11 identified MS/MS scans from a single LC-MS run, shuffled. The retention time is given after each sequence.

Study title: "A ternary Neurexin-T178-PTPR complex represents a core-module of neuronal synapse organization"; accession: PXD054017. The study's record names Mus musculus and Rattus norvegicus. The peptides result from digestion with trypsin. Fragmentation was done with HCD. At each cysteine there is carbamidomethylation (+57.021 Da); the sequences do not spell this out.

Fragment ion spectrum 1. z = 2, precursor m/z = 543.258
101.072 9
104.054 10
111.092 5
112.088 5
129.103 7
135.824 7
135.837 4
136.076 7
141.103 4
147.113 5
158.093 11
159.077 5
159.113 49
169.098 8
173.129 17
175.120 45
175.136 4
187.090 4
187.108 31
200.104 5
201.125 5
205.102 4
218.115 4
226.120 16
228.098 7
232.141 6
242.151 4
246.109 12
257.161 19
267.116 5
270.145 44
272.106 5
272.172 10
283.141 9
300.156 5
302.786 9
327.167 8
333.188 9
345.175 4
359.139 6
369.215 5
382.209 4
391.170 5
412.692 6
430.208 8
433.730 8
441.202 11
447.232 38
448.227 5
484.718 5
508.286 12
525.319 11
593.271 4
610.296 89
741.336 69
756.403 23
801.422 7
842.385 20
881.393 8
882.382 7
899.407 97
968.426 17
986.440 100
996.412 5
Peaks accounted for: 104.054 is imm M; 112.088 is imm R-NH3; 136.076 is imm Y; 158.093 is y1-NH3; 159.077 is internal-GT; 159.113 is a2; 169.098 is b2-H2O; 175.120 is y1; 187.108 is b2; 226.120 is b3-H2O; 228.098 is internal-SGT-H2O; 232.141 is y2; 246.109 is internal-SGT; 327.167 is b4-H2O; 333.188 is y3; 345.175 is b4; 412.692 is y7-H2O²⁺; 430.208 is y4-NH3; 441.202 is y8-H2O²⁺; 447.232 is y4; 484.718 is y9-H2O²⁺; 593.271 is y5-NH3; 610.296 is y5; 741.336 is y6; 842.385 is y7; 881.393 is y8-H2O; 882.382 is y8-NH3; 899.407 is y8; 968.426 is y9-H2O; 986.440 is y9
Leading candidate: VSGTMYNTGR (confident)
Retention time: 24.6 min

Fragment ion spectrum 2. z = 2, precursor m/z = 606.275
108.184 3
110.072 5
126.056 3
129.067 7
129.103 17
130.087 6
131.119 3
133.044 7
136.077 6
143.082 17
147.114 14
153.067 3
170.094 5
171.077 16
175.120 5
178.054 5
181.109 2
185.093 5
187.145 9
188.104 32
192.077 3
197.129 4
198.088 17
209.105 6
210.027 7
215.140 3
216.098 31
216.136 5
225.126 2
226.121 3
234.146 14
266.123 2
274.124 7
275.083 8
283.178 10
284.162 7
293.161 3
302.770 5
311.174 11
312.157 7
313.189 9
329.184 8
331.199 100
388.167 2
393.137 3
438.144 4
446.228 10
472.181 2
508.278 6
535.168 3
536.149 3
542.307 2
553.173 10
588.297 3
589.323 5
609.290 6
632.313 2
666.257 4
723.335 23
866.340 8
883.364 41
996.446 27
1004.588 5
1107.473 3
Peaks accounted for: 129.103 is y1-H2O; 130.087 is y1-NH3; 133.044 is imm C(cam); 136.077 is imm Y; 147.114 is y1; 185.093 is internal-PS; 187.145 is internal-TL-CO; 188.104 is a2; 197.129 is internal-TL-H2O; 198.088 is b2-H2O; 215.140 is internal-TL; 216.098 is b2; 216.136 is y2-H2O; 234.146 is y2; 274.124 is internal-LC; 275.083 is internal-CN; 311.174 is b3-H2O; 312.157 is b3-NH3; 313.189 is y3-H2O; 329.184 is b3; 331.199 is y3; 388.167 is internal-LCN; 438.144 is internal-CNY; 446.228 is y4; 553.173 is internal-CNYD; 609.290 is y5; 723.335 is y6; 866.340 is y7-NH3; 883.364 is y7; 996.446 is y8
Leading candidate: NTLCNYDPSK (confident)
Retention time: 30.4 min

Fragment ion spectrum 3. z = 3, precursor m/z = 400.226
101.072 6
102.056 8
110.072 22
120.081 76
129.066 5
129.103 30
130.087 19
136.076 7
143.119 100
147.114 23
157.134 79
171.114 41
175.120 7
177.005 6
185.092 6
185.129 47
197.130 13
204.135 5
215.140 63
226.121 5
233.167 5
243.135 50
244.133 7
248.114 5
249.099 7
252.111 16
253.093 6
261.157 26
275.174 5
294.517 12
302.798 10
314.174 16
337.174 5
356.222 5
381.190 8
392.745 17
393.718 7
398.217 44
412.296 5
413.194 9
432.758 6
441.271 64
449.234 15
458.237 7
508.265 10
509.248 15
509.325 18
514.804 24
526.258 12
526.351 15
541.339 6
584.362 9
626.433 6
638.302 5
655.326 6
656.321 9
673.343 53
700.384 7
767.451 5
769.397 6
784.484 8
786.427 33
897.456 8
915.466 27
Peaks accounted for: 101.072 is imm Q; 102.056 is imm E; 110.072 is imm H; 120.081 is imm F; 129.103 is y1-H2O; 130.087 is y1-NH3; 143.119 is a2; 147.114 is y1; 157.134 is internal-AL-CO; 171.114 is b2; 185.129 is internal-AL; 215.140 is internal-LE-CO; 243.135 is internal-LE; 244.133 is y2-NH3; 252.111 is internal-HN; 261.157 is y2; 314.174 is internal-ALE; 337.174 is y5²⁺; 356.222 is internal-LEI; 381.190 is y3-NH3; 393.718 is y6²⁺; 398.217 is y3; 413.194 is internal-FQH; 449.234 is y7-H2O²⁺; 458.237 is y7²⁺; 508.265 is y4-H2O; 509.248 is y4-NH3; 656.321 is y5-NH3; 673.343 is y5; 769.397 is y6-NH3; 786.427 is y6; 897.456 is y7-H2O; 915.466 is y7
Leading candidate: VALEIFQHNK (confident)
Retention time: 46.3 min

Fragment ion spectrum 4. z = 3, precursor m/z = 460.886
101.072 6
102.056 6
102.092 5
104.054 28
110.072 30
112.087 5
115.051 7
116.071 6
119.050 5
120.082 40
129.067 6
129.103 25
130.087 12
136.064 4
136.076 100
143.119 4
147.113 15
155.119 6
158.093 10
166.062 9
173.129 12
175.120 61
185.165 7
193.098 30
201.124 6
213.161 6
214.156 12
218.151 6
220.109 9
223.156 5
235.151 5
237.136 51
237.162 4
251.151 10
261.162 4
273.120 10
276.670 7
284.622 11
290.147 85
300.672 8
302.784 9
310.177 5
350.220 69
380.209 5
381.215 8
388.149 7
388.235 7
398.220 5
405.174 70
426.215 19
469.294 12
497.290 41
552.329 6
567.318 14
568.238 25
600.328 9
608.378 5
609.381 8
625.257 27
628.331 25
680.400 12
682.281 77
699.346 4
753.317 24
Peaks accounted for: 101.072 is internal-AG-CO; 104.054 is imm M; 110.072 is imm H; 112.087 is imm R-NH3; 115.051 is internal-GG; 120.082 is imm F; 129.067 is internal-AG; 136.076 is imm Y; 158.093 is y1-NH3; 175.120 is y1; 223.156 is internal-HL-CO; 237.136 is b2; 251.151 is internal-HL; 261.162 is internal-LF; 273.120 is y2-NH3; 284.622 is y4²⁺; 290.147 is y2; 350.220 is b3; 388.149 is y3-NH3; 398.220 is internal-HLF; 405.174 is y3; 469.294 is a4; 497.290 is b4; 568.238 is y4; 625.257 is y5; 628.331 is b5; 682.281 is y6; 753.317 is y7
Leading candidate: VHLFMAGGYDDR (confident)
Retention time: 47.3 min

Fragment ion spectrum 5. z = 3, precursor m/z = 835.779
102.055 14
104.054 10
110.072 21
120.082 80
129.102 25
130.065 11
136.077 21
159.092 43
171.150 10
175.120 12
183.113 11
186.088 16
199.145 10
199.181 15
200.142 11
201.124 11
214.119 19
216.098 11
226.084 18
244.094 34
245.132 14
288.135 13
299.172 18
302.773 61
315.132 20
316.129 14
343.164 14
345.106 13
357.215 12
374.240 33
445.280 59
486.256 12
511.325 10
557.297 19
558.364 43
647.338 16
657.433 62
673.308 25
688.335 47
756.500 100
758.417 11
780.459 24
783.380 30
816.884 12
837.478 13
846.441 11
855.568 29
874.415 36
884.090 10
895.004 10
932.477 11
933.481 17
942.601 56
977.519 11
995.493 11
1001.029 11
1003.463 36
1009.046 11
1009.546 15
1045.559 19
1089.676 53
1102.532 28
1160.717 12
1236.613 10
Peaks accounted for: 102.055 is imm E; 104.054 is imm M; 120.082 is imm F; 129.102 is y1-H2O; 159.092 is imm W; 171.150 is internal-VV-CO; 186.088 is internal-AN; 199.145 is internal-VV; 214.119 is internal-VN; 216.098 is internal-NE-CO; 226.084 is internal-NE-H2O; 244.094 is internal-NE; 288.135 is internal-WE-CO; 299.172 is internal-LAN; 315.132 is internal-NEA; 316.129 is internal-WE; 343.164 is internal-EVN; 357.215 is y3-NH3; 374.240 is y3; 445.280 is y4; 486.256 is b4; 557.297 is b5; 558.364 is y5; 657.433 is y6; 673.308 is b11²⁺; 688.335 is b6; 756.500 is y7; 816.884 is b14-H2O²⁺; 855.568 is y8; 874.415 is b7; 942.601 is y9; 1003.463 is b8; 1089.676 is y10; 1102.532 is b9; 1160.717 is y11
Leading candidate: KEDIAMWEVNEAFSVVVLANIK (confident)
Retention time: 76.9 min

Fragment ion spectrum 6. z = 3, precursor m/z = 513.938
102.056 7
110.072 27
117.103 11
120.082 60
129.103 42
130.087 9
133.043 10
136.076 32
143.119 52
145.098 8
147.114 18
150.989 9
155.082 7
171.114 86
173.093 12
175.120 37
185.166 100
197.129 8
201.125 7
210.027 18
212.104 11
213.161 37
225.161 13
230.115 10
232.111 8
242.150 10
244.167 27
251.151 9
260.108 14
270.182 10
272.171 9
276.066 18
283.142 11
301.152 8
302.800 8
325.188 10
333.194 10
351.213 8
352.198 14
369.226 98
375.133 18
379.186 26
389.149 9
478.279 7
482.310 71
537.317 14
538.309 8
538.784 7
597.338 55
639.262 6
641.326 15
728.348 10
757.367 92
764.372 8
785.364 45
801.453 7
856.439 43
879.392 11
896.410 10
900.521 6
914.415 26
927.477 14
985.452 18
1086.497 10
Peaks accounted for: 102.056 is imm E; 110.072 is imm H; 129.103 is y1-H2O; 130.087 is y1-NH3; 147.114 is y1; 185.166 is a2; 212.104 is internal-GAT-H2O; 213.161 is b2; 230.115 is internal-GAT; 242.150 is internal-LGA; 270.182 is internal-VLG; 301.152 is internal-GATA; 333.194 is y2; 641.326 is y6; 728.348 is y7; 785.364 is y8; 896.410 is y9-H2O; 914.415 is y9; 985.452 is y10; 1086.497 is y11
Leading candidate: LVLGATAEGSGGGHWK (confident)
Retention time: 39.3 min

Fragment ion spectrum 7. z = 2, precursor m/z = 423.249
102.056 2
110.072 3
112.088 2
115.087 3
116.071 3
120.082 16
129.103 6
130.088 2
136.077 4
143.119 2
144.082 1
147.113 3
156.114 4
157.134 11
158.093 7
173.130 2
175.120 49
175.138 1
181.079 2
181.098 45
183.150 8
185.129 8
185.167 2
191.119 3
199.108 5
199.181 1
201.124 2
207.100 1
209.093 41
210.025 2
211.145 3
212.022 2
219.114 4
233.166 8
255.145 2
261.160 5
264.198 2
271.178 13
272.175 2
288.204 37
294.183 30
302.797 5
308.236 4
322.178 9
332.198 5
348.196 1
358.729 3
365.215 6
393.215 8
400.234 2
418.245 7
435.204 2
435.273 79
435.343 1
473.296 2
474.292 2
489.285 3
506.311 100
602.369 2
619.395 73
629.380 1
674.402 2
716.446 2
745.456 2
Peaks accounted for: 102.056 is a1; 112.088 is imm R-NH3; 120.082 is imm F; 157.134 is internal-LA-CO; 158.093 is y1-NH3; 175.120 is y1; 183.150 is internal-PL-CO; 185.129 is internal-LA; 191.119 is internal-AF-CO; 199.108 is a2; 209.093 is b2-H2O; 211.145 is internal-PL; 219.114 is internal-AF; 233.166 is internal-FL-CO; 261.160 is internal-FL; 271.178 is y2-NH3; 288.204 is y2; 322.178 is b3-H2O; 332.198 is internal-LAF; 358.729 is y6²⁺; 393.215 is b4-H2O; 418.245 is y3-NH3; 435.273 is y3; 489.285 is y4-NH3; 506.311 is y4; 602.369 is y5-NH3; 619.395 is y5; 716.446 is y6
Leading candidate: EPLAFLR (confident)
Retention time: 54.1 min

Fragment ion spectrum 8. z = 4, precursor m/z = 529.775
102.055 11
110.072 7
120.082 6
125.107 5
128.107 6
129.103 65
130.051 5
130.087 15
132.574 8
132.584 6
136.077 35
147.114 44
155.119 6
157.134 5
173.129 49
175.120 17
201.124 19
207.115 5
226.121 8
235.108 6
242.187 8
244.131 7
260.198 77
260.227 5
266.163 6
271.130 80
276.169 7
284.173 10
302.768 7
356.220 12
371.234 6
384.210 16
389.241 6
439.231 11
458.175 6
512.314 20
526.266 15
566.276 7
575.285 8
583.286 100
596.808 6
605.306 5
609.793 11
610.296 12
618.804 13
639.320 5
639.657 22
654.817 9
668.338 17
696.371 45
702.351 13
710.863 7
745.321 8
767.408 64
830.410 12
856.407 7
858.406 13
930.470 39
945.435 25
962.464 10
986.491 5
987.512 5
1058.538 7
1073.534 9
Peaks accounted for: 102.055 is imm E; 136.077 is imm Y; 173.129 is a2; 175.120 is y1; 201.124 is b2; 207.115 is internal-YA-CO; 235.108 is internal-YA; 244.131 is internal-DK; 276.169 is y2; 384.210 is y7²⁺; 439.231 is y3; 526.266 is y4; 583.286 is y5; 639.320 is y16³⁺; 668.338 is y17³⁺; 696.371 is y6; 702.351 is b12-NH3²⁺; 710.863 is b12²⁺; 767.408 is y7; 930.470 is y8; 1058.538 is prec²⁺
Leading candidate: LSISREEQDKYAIGSYTR (confident)
Retention time: 41.4 min

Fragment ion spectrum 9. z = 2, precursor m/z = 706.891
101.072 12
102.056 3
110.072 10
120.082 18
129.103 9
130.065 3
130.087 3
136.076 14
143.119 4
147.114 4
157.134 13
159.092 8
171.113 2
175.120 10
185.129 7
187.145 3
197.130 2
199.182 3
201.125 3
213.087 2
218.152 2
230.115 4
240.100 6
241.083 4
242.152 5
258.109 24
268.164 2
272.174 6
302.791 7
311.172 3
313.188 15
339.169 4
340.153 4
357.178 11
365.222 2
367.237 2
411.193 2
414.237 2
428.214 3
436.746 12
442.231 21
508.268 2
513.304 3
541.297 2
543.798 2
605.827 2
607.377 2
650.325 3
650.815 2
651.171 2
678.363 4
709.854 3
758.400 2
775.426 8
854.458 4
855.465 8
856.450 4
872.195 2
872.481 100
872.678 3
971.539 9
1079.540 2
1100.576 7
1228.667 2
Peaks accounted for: 101.072 is imm Q; 102.056 is imm E; 120.082 is imm F; 143.119 is internal-GI-CO; 157.134 is a2; 159.092 is imm W; 171.113 is internal-GI; 175.120 is y1; 185.129 is b2; 197.130 is internal-VP; 230.115 is internal-QE-CO; 240.100 is internal-QE-H2O; 242.152 is internal-IQ; 258.109 is internal-QE; 268.164 is internal-PGI; 313.188 is b3; 339.169 is internal-QEV-H2O; 357.178 is internal-QEV; 414.237 is a4; 436.746 is y7²⁺; 442.231 is b4; 508.268 is y3; 513.304 is a5; 541.297 is b5; 605.827 is y10-H2O²⁺; 678.363 is y5; 758.400 is y6-NH3; 775.426 is y6; 855.465 is y7-NH3; 872.481 is y7; 971.539 is y8; 1100.576 is y9; 1228.667 is y10
Leading candidate: AIQEVPPGIFWR (confident)
Retention time: 64.8 min

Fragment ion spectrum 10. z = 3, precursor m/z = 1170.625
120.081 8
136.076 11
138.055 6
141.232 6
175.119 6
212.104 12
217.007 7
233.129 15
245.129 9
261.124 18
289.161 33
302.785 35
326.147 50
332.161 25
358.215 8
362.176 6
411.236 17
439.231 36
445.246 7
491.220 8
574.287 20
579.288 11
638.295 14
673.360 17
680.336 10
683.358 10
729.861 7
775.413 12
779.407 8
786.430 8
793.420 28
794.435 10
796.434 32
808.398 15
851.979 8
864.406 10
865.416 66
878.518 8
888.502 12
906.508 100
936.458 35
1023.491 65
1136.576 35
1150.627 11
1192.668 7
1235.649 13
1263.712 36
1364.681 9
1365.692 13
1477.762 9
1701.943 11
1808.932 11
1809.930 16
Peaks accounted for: 120.081 is imm F; 136.076 is imm Y; 175.119 is y1; 212.104 is internal-PN; 233.129 is internal-PY-CO; 245.129 is internal-PF; 261.124 is internal-PY; 289.161 is y3; 326.147 is internal-PNN; 332.161 is internal-PYA; 358.215 is internal-IPF; 439.231 is internal-LPNN; 445.246 is internal-IPYA; 491.220 is y5; 574.287 is internal-PYALE; 579.288 is b6; 638.295 is y6; 673.360 is internal-PYALEV; 680.336 is b7; 775.413 is b8-H2O; 786.430 is b15-NH3²⁺; 793.420 is b8; 808.398 is y8; 865.416 is y9; 888.502 is b9-H2O; 906.508 is b9; 936.458 is y10; 1023.491 is y11; 1136.576 is y12; 1150.627 is b11; 1235.649 is y13; 1263.712 is b12; 1364.681 is y14; 1365.692 is y14 M+1; 1477.762 is y15; 1701.943 is b16; 1808.932 is y18; 1809.930 is y18 M+1
Leading candidate: LEAAGHTLIPFLPNNIPYALEVLSAGGLFSDGGR (confident)
Retention time: 80.0 min

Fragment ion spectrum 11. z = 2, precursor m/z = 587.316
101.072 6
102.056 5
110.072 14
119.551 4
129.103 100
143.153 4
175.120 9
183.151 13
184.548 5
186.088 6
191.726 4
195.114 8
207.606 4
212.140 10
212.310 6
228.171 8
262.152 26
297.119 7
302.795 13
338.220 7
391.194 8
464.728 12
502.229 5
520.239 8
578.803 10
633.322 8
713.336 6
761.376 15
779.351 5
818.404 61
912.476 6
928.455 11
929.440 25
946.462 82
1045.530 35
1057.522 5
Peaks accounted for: 101.072 is imm Q; 102.056 is imm E; 175.120 is y1; 186.088 is internal-QG; 228.171 is b2; 262.152 is y2; 338.220 is b3-H2O; 391.194 is y3; 464.728 is y9-H2O²⁺; 502.229 is y4-H2O; 520.239 is y4; 578.803 is prec-NH3²⁺; 633.322 is y5; 761.376 is y7; 818.404 is y8; 912.476 is b9; 928.455 is y9-H2O; 929.440 is y9-NH3; 946.462 is y9; 1045.530 is y10
Leading candidate: KVQGGALEESR (confident)
Retention time: 18.5 min